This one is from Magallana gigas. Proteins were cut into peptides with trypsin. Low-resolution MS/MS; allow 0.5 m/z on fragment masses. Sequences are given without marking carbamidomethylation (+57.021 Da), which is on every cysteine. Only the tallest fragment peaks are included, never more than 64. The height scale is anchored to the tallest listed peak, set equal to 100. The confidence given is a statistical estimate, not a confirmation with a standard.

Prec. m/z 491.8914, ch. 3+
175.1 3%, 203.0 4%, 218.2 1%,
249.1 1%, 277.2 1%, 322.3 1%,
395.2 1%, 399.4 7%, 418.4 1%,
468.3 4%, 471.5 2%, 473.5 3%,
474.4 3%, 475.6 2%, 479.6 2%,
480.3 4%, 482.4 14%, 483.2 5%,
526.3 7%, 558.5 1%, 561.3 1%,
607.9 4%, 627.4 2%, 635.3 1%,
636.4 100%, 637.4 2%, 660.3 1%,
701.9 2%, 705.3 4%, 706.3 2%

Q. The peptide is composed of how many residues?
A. Number of residues: 14.

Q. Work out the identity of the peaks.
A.
- y10^2, 526.3
- y11^2, 607.9
- y12^2, 636.4
- y13^2, 701.9
- b2, 203.0
- b8^2, 399.4
- y4-NH3, 474.4
- y12-H2O^2, 627.4

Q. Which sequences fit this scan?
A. AMGYTDSAEGSTKR (99%)

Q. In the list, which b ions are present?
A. b2 and b8.

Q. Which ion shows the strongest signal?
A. m/z 636.4: y12^2, the last 12 residues (GYTDSAEGSTKR), charge 2+.

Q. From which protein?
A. WW domain-containing protein (A0A8W8LM42), residues 172 to 185 (shared; other genes: 5).

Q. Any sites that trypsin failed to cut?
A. 1 found, after K13.